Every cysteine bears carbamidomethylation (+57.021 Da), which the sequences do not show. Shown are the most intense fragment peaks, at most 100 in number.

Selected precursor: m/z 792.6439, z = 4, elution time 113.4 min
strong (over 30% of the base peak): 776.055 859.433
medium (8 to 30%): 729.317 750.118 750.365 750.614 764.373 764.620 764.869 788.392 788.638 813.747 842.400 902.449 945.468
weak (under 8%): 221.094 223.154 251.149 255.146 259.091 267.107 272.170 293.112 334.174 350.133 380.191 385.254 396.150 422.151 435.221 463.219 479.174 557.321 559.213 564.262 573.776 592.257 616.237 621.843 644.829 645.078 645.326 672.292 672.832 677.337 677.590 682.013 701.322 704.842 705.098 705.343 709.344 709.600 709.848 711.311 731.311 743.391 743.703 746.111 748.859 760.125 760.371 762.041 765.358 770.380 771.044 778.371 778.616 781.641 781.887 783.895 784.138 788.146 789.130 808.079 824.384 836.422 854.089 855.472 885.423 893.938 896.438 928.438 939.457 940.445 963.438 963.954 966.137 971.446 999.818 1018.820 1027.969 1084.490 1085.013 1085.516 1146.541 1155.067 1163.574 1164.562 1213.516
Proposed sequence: LGYEEHIPGQTRDWNEELQTTRELPR (99%)
Modified residues: none; Molecular formula: C137H211N41O46; Theoretical neutral mass: 3166.5432 Da; Explained intensity: 85%; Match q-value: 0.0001; Observed mass: 3166.546 Da
Peaks accounted for:
m/z 223.154: internal-HI-CO
m/z 251.149: internal-HI
m/z 255.146: y2-NH3+
m/z 259.091: internal-EE
m/z 267.107: internal-EH
m/z 272.170: y2+
m/z 293.112: internal-YE
m/z 334.174: b3+
m/z 350.133: internal-GYE
m/z 380.191: internal-EHI
m/z 385.254: y3+
m/z 396.150: internal-EEH
m/z 435.221: a4+
m/z 463.219: b4+
m/z 479.174: internal-GYEE
m/z 557.321: y9++
m/z 559.213: internal-YEEH
m/z 564.262: a5+
m/z 592.257: b5+
m/z 621.843: y10++
m/z 682.013: y16+++
m/z 701.322: a6+
m/z 709.344: y23++++
m/z 709.600: y23++++ isotope
m/z 709.848: y23++++ 2nd isotope
m/z 711.311: b6-H2O+
m/z 729.317: b6+
m/z 743.391: y12++
m/z 743.703: y18+++
m/z 748.859: b13++
m/z 750.118: y24++++
m/z 750.365: y24++++ isotope
m/z 750.614: y24++++ 2nd isotope
m/z 764.373: y25++++
m/z 764.620: y25++++ isotope
m/z 764.869: y25++++ 2nd isotope
m/z 776.055: y19+++
m/z 788.146: precursor-H2O++++
m/z 788.392: precursor-NH3++++
m/z 788.638: precursor-NH3++++ isotope
m/z 813.747: y20+++
m/z 824.384: b7-H2O+
m/z 836.422: y13++
m/z 842.400: b7+
m/z 855.472: y7-NH3+
m/z 859.433: y21+++
m/z 885.423: b22+++
m/z 893.938: y14++
m/z 902.449: y22+++
m/z 928.438: b23+++
m/z 939.457: b8+
m/z 945.468: y23+++
m/z 963.438: b16++
m/z 966.137: b24+++
m/z 999.818: y24+++
m/z 1018.820: y25+++
m/z 1027.969: b17++
m/z 1084.490: b18++
m/z 1155.067: y19-NH3++
m/z 1163.574: y19++

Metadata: Species listed for the study: Homo sapiens and Mus musculus. Proteins were cut into peptides with trypsin. Instrument of acquisition: Q Exactive.